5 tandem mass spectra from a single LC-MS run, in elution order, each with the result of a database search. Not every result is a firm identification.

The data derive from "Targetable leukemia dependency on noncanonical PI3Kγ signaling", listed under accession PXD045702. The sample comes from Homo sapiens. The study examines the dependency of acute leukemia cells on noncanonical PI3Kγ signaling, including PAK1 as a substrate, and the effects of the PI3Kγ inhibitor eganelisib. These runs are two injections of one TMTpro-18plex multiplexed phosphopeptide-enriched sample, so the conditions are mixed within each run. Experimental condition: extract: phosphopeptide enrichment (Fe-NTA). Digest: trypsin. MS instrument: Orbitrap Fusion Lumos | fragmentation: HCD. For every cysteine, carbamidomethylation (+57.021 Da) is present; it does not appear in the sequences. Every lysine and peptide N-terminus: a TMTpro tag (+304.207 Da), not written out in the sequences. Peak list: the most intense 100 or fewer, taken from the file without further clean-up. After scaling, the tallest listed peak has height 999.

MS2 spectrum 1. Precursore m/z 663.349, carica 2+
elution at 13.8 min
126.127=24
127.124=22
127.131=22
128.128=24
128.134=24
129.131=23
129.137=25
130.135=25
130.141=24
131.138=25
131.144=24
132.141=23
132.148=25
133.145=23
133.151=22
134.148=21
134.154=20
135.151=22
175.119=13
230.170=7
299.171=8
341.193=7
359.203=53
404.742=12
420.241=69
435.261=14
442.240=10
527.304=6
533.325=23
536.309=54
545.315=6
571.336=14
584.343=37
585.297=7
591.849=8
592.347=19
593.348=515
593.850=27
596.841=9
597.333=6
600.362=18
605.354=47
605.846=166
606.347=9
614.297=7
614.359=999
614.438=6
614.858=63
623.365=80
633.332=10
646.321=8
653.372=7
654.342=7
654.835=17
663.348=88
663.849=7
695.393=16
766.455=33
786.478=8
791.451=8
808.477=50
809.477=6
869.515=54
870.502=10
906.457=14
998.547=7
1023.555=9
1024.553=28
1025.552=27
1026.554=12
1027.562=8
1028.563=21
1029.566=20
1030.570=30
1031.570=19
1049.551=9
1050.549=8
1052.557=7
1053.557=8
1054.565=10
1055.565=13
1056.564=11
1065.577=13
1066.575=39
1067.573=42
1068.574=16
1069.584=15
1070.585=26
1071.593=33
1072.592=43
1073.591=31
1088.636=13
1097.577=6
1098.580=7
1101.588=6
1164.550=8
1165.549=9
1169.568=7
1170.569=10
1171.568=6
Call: DIPRT[+79.9663]PSR, 99%
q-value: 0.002
Ions assigned: parent-H3PO4++ = 614.359, parent++ = 663.348, b1 = 420.241, parent-H3PO4++ isotope = 614.858, b5-H3PO4 = 869.515, y3 = 359.203, y7-H3PO4 = 808.477, reporter ion = 131.138, reporter ion = 130.135, reporter ion = 132.148, reporter ion = 129.137, reporter ion = 131.144, reporter ion = 128.128, reporter ion = 130.141, reporter ion = 126.127, reporter ion = 128.134, reporter ion = 133.145, b2 = 533.325, reporter ion = 132.141, reporter ion = 129.131, reporter ion = 133.151, reporter ion = 135.151, reporter ion = 127.131, reporter ion = 127.124, reporter ion = 134.148, reporter ion = 134.154, parent-NH3++ = 654.835, y6-H3PO4 = 695.393, b5-H3PO4++ = 435.261, y7 = 906.457, y1 = 175.119, y7-H3PO4++ = 404.742, y4-H3PO4 = 442.240, b4 = 786.478, parent-H2O++ = 654.342, parent++ isotope = 663.849, y3-H2O = 341.193, b7-H3PO4++ = 527.304, y7-H3PO4 isotope = 809.477

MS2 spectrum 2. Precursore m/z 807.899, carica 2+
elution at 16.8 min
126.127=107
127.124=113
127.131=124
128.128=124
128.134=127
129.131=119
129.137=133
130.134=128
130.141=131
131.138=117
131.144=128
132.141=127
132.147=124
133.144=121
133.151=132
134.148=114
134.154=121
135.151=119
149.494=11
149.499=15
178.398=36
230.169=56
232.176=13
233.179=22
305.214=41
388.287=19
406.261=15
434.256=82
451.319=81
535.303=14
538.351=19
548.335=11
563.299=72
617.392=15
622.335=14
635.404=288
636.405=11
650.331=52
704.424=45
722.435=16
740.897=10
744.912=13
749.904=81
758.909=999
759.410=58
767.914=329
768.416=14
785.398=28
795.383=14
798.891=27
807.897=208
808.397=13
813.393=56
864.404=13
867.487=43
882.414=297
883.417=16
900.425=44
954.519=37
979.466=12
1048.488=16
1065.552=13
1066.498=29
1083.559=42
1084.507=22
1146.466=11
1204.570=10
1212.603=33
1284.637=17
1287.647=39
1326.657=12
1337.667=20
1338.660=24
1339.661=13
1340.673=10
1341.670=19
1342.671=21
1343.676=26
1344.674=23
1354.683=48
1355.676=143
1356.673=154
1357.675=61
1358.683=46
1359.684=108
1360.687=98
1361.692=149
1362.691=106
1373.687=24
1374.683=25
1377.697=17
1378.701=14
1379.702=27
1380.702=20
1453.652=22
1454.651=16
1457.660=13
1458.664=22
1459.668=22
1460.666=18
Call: EESYS[+79.9663]PSK, 99%
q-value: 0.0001
Ions assigned: parent-H3PO4++ = 758.909, b5-H3PO4 = 882.414, y3 = 635.404, parent++ = 807.897, reporter ion = 129.137, reporter ion = 133.151, reporter ion = 130.141, reporter ion = 131.144, reporter ion = 130.134, reporter ion = 128.134, reporter ion = 132.141, reporter ion = 128.128, reporter ion = 132.147, reporter ion = 127.131, reporter ion = 134.154, reporter ion = 133.144, reporter ion = 129.131, reporter ion = 135.151, reporter ion = 131.138, reporter ion = 134.148, reporter ion = 127.124, reporter ion = 126.127, b1 = 434.256, y1 = 451.319, b2 = 563.299, parent-H3PO4++ isotope = 759.410, b4 = 813.393, b3 = 650.331, y4-H3PO4 = 704.424, y5-H3PO4 = 867.487, y7-H3PO4 = 1083.559, whole tag = 305.214, y6-H3PO4 = 954.519, b7-H3PO4 = 1066.498, a4 = 785.398, parent-H2O++ = 798.891, y2 = 538.351, b5-H3PO4 isotope = 883.417, a1 = 406.261, y3-H2O = 617.392, a2 = 535.303, a3 = 622.335, b4-H2O = 795.383, parent++ isotope = 808.397, b6-H3PO4 = 979.466, b7-H2O = 1146.466, y3 isotope = 636.405

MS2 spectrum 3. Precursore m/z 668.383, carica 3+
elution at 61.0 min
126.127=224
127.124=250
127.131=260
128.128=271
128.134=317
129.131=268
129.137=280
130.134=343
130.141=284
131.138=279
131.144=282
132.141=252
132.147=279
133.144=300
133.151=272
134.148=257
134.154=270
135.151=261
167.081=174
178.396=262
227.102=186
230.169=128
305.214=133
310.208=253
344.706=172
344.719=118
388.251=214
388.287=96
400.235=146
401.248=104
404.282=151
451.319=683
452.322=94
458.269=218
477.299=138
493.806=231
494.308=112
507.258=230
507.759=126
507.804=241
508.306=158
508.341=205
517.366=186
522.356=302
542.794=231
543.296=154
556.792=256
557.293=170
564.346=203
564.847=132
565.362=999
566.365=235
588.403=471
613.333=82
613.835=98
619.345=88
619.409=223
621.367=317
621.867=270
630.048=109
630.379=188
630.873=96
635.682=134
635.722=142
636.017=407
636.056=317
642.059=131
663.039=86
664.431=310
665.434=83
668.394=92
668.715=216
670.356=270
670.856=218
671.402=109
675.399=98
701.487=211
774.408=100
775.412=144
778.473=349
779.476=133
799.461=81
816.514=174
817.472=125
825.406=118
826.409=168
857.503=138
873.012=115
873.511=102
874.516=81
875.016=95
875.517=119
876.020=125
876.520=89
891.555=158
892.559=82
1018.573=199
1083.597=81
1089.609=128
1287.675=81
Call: RASS[+79.9663]LNVLNVGGK, 80%; else RAS[+79.9663]SLNVLNVGGK, 15%
Ions assigned, taking the likeliest candidate: y3 = 565.362, y1 = 451.319, y5 = 778.473, reporter ion = 130.134, b9-H3PO4++ = 621.367, parent-H3PO4+++ isotope = 636.056, reporter ion = 128.134, y4 = 664.431, reporter ion = 133.144, reporter ion = 130.141, reporter ion = 131.144, reporter ion = 129.137, reporter ion = 132.147, reporter ion = 131.138, reporter ion = 133.151, reporter ion = 128.128, reporter ion = 134.154, b9++ = 670.356, b9-H3PO4++ isotope = 621.867, reporter ion = 129.131, reporter ion = 135.151, reporter ion = 127.131, reporter ion = 134.148, b7++ = 556.792, reporter ion = 132.141, reporter ion = 127.124, b7-H3PO4++ = 507.804, y3 isotope = 566.365, b6++ = 507.258, reporter ion = 126.127, b9++ isotope = 670.856, b6-H3PO4++ = 458.269, y2 = 508.341, b8-H3PO4++ = 564.346, b4-H3PO4++ = 344.706, b7++ isotope = 557.293, b7-H3PO4++ isotope = 508.306, y6 = 891.555, parent-H3PO4+++ = 635.722, whole tag = 305.214, y5 isotope = 779.476, b8-H3PO4++ isotope = 564.847, b6++ isotope = 507.759, b5-H3PO4++ = 401.248, b8++ isotope = 613.835, y1 isotope = 452.322, y4 isotope = 665.434, y6 isotope = 892.559, b8++ = 613.333

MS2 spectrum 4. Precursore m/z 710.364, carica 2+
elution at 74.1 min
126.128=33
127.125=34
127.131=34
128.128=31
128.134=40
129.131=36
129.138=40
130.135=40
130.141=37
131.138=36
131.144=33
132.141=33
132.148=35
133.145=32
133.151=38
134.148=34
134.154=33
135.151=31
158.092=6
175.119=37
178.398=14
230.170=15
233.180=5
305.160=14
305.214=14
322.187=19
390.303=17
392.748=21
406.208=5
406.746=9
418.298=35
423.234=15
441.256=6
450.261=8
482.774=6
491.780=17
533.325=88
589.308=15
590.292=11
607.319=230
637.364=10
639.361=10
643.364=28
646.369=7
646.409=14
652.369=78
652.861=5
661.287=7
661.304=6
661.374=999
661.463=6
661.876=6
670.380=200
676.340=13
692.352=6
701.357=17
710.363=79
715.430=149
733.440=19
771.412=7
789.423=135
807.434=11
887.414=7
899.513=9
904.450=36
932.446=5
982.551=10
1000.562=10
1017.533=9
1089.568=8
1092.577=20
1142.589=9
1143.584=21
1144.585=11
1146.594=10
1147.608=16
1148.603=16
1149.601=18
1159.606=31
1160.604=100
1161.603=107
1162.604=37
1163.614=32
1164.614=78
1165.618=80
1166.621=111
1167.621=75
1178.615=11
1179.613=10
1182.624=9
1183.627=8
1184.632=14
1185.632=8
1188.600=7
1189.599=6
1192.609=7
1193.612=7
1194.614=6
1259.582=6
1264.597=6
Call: IDIS[+79.9663]PSTFR, 99%
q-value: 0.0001
Ions assigned: parent-H3PO4++ = 661.374, y5 = 607.319, b4-H3PO4 = 715.430, y7-H3PO4 = 789.423, b2 = 533.325, parent++ = 710.363, reporter ion = 130.135, reporter ion = 129.138, reporter ion = 128.134, reporter ion = 133.151, reporter ion = 130.141, y1 = 175.119, reporter ion = 131.138, y8-H3PO4 = 904.450, reporter ion = 129.131, reporter ion = 132.148, b1 = 418.298, reporter ion = 134.148, reporter ion = 127.125, reporter ion = 127.131, reporter ion = 132.141, reporter ion = 131.144, reporter ion = 126.128, reporter ion = 134.154, reporter ion = 133.145, reporter ion = 135.151, reporter ion = 128.128, y2 = 322.187, parent-H2O++ = 701.357, a1 = 390.303, y5-H2O = 589.308, y3 = 423.234, y2-NH3 = 305.160, b3 = 646.409, whole tag = 305.214, y6-H3PO4 = 676.340, y5-NH3 = 590.292, b7-H3PO4 = 1000.562, b6-H3PO4 = 899.513, y1-NH3 = 158.092, parent-H3PO4++ isotope = 661.876, y3-NH3 = 406.208

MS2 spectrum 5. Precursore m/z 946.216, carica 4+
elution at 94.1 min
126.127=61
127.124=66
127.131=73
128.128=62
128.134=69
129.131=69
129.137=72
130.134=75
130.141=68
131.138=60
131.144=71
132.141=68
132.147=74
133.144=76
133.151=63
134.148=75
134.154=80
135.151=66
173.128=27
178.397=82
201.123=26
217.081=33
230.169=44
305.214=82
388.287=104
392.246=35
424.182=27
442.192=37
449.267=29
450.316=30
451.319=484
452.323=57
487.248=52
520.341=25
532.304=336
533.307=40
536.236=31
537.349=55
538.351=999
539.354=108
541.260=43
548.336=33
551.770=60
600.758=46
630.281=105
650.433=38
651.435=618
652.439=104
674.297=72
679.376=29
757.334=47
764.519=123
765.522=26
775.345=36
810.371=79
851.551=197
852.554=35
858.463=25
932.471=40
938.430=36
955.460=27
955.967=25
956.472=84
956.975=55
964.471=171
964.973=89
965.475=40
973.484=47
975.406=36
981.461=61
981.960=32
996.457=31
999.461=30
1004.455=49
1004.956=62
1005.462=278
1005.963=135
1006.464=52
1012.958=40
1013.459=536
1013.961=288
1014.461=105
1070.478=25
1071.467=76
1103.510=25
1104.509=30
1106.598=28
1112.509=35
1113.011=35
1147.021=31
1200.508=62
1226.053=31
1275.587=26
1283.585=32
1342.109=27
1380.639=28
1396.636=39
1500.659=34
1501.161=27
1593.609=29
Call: SGT[+79.9663]PTQDEMM[+15.9949]DKPTSSSVDTMSLLSK, 85%; else SGT[+79.9663]PTQDEM[+15.9949]MDKPTSSSVDTMSLLSK, 15%
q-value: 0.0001
Ions assigned, taking the likeliest candidate: y2 = 538.351, y3 = 651.435, b12++ = 1013.459, y1 = 451.319, b3-H3PO4 = 532.304, b12++ isotope = 1013.961, y5 = 851.551, b12-H3PO4++ = 964.471, y4 = 764.519, y2 isotope = 539.354, b3 = 630.281, b12++ 2nd isotope = 1014.461, y3 isotope = 652.439, b12-H3PO4++ isotope = 964.973, whole tag = 305.214, reporter ion = 134.154, b5-H2O = 810.371, reporter ion = 133.144, b7 = 1071.467, reporter ion = 130.134, reporter ion = 134.148, reporter ion = 132.147, reporter ion = 127.131, reporter ion = 129.137, reporter ion = 131.144, reporter ion = 128.134, reporter ion = 129.131, reporter ion = 130.141, reporter ion = 132.141, reporter ion = 135.151, reporter ion = 127.124, reporter ion = 133.151, reporter ion = 128.128, b12-H2O++ isotope = 1004.956, b8 = 1200.508, reporter ion = 126.127, reporter ion = 131.138, y1 isotope = 452.323, b12-H2O++ = 1004.455, b7-H3PO4 = 973.484, b12-H3PO4++ 2nd isotope = 965.475, b3-H3PO4 isotope = 533.307, int PTQD = 442.192, b6-H2O = 938.430, b14++ isotope = 1113.011, y5 isotope = 852.554, b14++ = 1112.509, b1 = 392.246, b22-H2O++ = 1500.659, int DK = 548.336, int DT = 217.081, b18-H2O++ = 1283.585, b15-H2O++ = 1147.021, b11 = 1593.609, b2 = 449.267, b22-H2O++ isotope = 1501.161, int SL-CO = 173.128, y4 isotope = 765.522, int SL = 201.123, y2-H2O = 520.341, b6-H3PO4 = 858.463, b14-H2O++ = 1103.510